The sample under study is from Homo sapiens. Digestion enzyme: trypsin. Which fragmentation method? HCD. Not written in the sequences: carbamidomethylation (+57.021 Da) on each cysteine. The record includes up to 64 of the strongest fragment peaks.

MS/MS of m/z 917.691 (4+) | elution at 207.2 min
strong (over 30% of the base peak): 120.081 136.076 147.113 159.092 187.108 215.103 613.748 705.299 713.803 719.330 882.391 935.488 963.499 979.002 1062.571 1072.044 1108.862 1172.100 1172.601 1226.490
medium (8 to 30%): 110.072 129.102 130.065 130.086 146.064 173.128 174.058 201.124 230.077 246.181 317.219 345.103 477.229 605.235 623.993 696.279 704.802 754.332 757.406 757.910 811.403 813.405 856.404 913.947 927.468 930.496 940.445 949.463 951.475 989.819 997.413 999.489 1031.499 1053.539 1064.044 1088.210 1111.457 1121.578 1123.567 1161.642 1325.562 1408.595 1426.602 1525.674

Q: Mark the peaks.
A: 147.113 [y1 +K], 246.181 [y2 +V], 317.219 [y3 +A], 811.403 [y7], 940.445 [y8 +E], 935.488 [y16++], 623.993 [y16+++], 979.002 [y17++ +S], 1072.044 [y18++ +W], 1121.578 [y19++ +V], 1172.100 [y20++ +T], 174.058 [b1 +(+42.01)-M], 477.229 [b3 +FR], 719.330 [b5 +NQ], 882.391 [b6 +Y], 997.413 [b7 +D], 1111.457 [b8 +N], 1226.490 [b9 +D], 613.748 [b9++], 1325.562 [b10 +V], 1426.602 [b11 +T], 713.803 [b11++], 1525.674 [b12 +V], 129.102 [y1-H2O], 130.086 [y1-NH3], 605.235 [b9-NH3++], 1408.595 [b11-H2O], 704.802 [b11-H2O++], 705.299 [b11-NH3++], 754.332 [b12-H2O++], 146.064 [a1], 173.128 [int(VT-CO)], 187.108 [int(DV-CO)], 201.124 [int(VT)], 215.103 [int(DV)], 230.077 [int(DN)], 345.103 [int(DND)], 110.072 [immonium H], 120.081 [immonium F], 136.076 [immonium Y], 159.092 [immonium W], 1172.601 [y20++ iso1]

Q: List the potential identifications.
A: (+42.01)-MFRNQYDNDVTVWSPQGRIHQIEYAMEAVK - 0.99

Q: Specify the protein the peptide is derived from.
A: Proteasome subunit alpha type-1 (PSMA1, P25786), residues 1 to 30.

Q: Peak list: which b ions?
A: b1, b3, b5, b6, b7, b8, b9, b10, b11 and b12.

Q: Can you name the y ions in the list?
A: y1, y2, y3, y7, y8, y16, y17, y18, y19 and y20.

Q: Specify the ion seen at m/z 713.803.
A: m/z: 713.803 | Ion: b11++ | Description: the first 11 residues (MFRNQYDNDVT), charge 2+